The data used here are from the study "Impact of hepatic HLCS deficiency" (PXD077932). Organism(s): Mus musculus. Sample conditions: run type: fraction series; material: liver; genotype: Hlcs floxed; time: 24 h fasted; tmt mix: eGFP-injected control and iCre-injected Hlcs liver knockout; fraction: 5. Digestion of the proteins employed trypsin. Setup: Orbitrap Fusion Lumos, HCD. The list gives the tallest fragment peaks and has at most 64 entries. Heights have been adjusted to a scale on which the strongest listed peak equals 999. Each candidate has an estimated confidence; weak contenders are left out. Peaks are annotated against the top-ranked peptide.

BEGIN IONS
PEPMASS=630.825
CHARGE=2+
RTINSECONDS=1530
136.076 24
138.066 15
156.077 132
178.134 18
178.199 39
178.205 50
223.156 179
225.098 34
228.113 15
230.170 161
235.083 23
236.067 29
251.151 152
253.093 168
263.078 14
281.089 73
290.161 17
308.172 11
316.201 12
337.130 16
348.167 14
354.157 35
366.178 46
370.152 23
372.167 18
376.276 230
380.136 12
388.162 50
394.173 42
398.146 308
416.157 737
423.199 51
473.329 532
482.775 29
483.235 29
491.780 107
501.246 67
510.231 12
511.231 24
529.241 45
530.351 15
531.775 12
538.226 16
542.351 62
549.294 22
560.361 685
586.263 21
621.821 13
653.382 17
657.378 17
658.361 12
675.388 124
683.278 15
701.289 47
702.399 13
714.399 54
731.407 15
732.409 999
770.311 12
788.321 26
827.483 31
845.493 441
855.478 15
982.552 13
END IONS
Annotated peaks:
m/z 376.28: y1 +K[TMT6plex]
m/z 473.33: y2 +P
m/z 560.36: y3 +S
m/z 675.39: y4 +D
m/z 732.41: y5 +G
m/z 845.49: y6 +L
m/z 982.55: y7 +H
m/z 491.78: y7^2+
m/z 549.29: y8^2+ +D
m/z 416.16: b3 +YDH
m/z 529.24: b4 +L
m/z 586.26: b5 +G
m/z 701.29: b6 +D
m/z 788.32: b7 +S
m/z 542.35: y3-18
m/z 657.38: y4-18
m/z 658.36: y4-17
m/z 714.40: y5-18
m/z 827.48: y6-18
m/z 482.78: y7-18^2+
m/z 398.15: b3-18
m/z 511.23: b4-18
m/z 683.28: b6-18
m/z 770.31: b7-18
m/z 388.16: a3
m/z 501.25: a4
m/z 621.82: precursor-18^2+
m/z 223.16: int(HL-28)
m/z 225.10: int(DH-28)
m/z 251.15: int(HL)
m/z 253.09: int(DH)
m/z 308.17: int(HLG)
m/z 366.18: int(DHL)
m/z 423.20: int(DHLG)
m/z 136.08: immonium Y
m/z 230.17: tag ion
Best hit: YDHLGDSPK[TMT6plex] [confident]
Mods: a TMT 6/10/11-plex tag on K9; Molecular formula: C53[13C]4H86N13[15N]O18; Monoisotopic mass: 1259.6349 Da; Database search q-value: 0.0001; Taxon: Mus musculus; Neutral mass: 1259.635 Da; Order not fixed by the main ion series: none